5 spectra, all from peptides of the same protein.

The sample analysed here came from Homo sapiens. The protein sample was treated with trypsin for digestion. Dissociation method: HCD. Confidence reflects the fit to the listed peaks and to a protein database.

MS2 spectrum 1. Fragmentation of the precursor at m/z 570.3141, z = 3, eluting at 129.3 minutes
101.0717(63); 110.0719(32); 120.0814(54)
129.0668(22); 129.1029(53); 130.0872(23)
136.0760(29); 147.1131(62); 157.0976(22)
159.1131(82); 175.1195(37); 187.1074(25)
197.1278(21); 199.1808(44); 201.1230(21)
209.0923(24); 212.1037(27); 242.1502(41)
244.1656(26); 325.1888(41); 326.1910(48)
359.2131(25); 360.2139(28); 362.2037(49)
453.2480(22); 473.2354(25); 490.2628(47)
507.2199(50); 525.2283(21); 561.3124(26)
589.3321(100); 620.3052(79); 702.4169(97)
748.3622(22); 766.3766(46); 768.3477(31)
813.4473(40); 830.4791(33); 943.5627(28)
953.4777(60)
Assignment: EPSPNLQLQIVQSQK [99%]
Peak annotations: 589.33: y5+; 702.42: y6+; 620.31: b6-H2O+; 101.07: Imm-Q; 147.11: y1+; 129.10: y1-H2O+; 507.22: b5-H2O+; 362.20: y3+; 490.26: y4+; 766.38: b7+; 325.19: internal-PNL; 242.15: internal-LQ; 813.45: y7-NH3+; 830.48: y7+; 943.56: y8+; 212.10: internal-PN; 473.24: y4-NH3+; 209.09: b2-H2O+; 130.09: y1-NH3+; 748.36: b7-H2O+; 453.25: internal-PNLQ; 525.23: b5+

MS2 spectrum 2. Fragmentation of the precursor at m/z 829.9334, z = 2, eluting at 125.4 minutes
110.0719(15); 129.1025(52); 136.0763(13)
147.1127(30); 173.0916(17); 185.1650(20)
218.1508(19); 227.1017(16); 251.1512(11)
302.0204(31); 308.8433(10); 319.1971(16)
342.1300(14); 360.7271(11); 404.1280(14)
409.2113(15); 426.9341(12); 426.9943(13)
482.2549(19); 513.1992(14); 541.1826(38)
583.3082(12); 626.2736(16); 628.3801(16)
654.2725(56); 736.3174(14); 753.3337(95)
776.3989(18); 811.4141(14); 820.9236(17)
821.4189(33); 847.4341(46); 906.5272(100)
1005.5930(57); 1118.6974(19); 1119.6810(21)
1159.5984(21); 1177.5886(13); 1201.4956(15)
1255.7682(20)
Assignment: C[+57.0215]NEHLVPILTYTAK [99%]
Peak annotations: 906.53: y8+; 753.33: b6+; 1005.59: y9+; 654.27: b5+; 129.10: y1-H2O+; 541.18: b4+; 821.42: precursor-NH3++; 147.11: y1+; 1159.60: b10-H2O+; 218.15: y2+; 1118.70: y10+; 482.25: y4+; 820.92: precursor-H2O++; 173.09: internal-TA; 628.38: y11++; 626.27: a5+; 319.20: y3+; 110.07: Imm-H; 736.32: b6-NH3+; 404.13: b3+; 1177.59: b10+; 136.08: Imm-Y; 583.31: y5+; 251.15: internal-HL

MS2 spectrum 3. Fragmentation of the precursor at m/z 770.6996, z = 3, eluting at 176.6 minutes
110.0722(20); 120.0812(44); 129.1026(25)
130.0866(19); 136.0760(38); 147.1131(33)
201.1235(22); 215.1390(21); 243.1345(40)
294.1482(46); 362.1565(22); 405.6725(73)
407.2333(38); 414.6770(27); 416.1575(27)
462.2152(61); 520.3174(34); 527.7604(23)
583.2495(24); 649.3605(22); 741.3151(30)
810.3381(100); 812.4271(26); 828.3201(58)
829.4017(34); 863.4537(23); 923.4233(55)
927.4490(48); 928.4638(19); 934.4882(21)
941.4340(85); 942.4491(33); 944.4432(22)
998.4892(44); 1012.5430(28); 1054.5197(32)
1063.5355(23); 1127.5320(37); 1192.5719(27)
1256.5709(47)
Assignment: HGETSASASLLEEADYELLM[+15.9949]K [99%]
Peak annotations: 810.34: b9-H2O+; 941.43: b10+; 405.67: b9-H2O++; 462.22: b10-H2O++; 923.42: b10-H2O+; 927.45: y7+; 1256.57: y10+; 294.15: y2+; 998.49: y8+; 243.13: internal-LE; 407.23: y3+; 136.08: Imm-Y; 1127.53: y9+; 520.32: y4+; 147.11: y1+; 1054.52: b11+; 741.32: b8+; 414.68: b9++; 1192.57: y10-CH4SO+; 812.43: y6+; 129.10: y1-H2O+; 583.25: b6+; 863.45: y7-CH4SO+; 1063.54: y9-CH4SO+; 527.76: b11++; 362.16: b8-H2O++; 649.36: y5+; 201.12: internal-SL; 934.49: y8-CH4SO+; 215.14: internal-LE-CO; 110.07: Imm-H; 130.09: y1-NH3+

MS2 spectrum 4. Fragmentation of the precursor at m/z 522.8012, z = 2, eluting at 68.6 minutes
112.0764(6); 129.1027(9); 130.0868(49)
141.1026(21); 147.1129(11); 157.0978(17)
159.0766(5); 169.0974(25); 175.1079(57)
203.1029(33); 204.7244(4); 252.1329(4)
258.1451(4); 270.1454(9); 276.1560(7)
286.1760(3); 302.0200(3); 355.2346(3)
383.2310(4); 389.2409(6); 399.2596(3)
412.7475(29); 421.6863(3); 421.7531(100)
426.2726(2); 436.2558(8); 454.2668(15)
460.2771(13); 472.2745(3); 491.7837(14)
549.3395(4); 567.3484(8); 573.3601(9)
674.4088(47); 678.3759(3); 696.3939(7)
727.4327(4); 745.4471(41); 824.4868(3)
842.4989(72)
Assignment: TTPATLALEK [99%]
Peak annotations: 421.75: y8++; 842.50: y8+; 175.11: a2+; 130.09: y1-NH3+; 674.41: y6+; 745.45: y7+; 203.10: b2+; 412.75: y8-H2O++; 169.10: internal-PA; 141.10: internal-PA-CO; 454.27: internal-PATLA; 460.28: y4+; 147.11: y1+; 270.15: internal-TPA; 129.10: y1-H2O+; 573.36: y5+; 567.35: internal-PATLAL; 276.16: y2+; 389.24: y3+; 258.15: y2-H2O+; 383.23: internal-PATL; 727.43: y7-H2O+; 252.13: internal-TPA-H2O; 472.27: y9++; 286.18: internal-ATL; 399.26: internal-TLAL; 824.49: y8-H2O+

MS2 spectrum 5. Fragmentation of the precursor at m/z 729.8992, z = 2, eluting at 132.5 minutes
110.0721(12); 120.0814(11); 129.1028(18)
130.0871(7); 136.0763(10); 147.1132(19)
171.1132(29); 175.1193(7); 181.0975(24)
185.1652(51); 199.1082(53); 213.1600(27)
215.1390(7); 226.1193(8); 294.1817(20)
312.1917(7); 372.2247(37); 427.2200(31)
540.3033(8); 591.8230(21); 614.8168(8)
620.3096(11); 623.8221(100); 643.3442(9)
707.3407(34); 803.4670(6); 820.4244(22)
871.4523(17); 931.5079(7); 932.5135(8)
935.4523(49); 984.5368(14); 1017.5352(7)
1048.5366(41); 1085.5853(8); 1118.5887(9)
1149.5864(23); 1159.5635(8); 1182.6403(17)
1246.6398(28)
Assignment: VLPTIDLSTM[+15.9949]PQK [99%]
Peak annotations: 623.82: y11++; 199.11: internal-PT; 185.17: a2+; 935.45: y8+; 1048.54: y9+; 372.22: y3+; 707.34: y6+; 427.22: internal-PTID; 171.11: internal-PT-CO; 1246.64: y11+; 213.16: b2+; 181.10: internal-PT-H2O; 1149.59: y10+; 820.42: y7+; 591.82: y11-CH4SO++; 294.18: internal-LPT-H2O; 147.11: y1+; 129.10: y1-H2O+; 871.45: y8-CH4SO+; 1182.64: y11-CH4SO+; 984.54: y9-CH4SO+; 620.31: y5+; 643.34: y6-CH4SO+; 226.12: internal-PQ; 614.82: y11-H2O++; 540.30: internal-PTIDL; 1085.59: y10-CH4SO+; 130.09: y1-NH3+; 215.14: internal-TI; 312.19: internal-LPT

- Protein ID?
  Titin (TTN, Q8WZ42).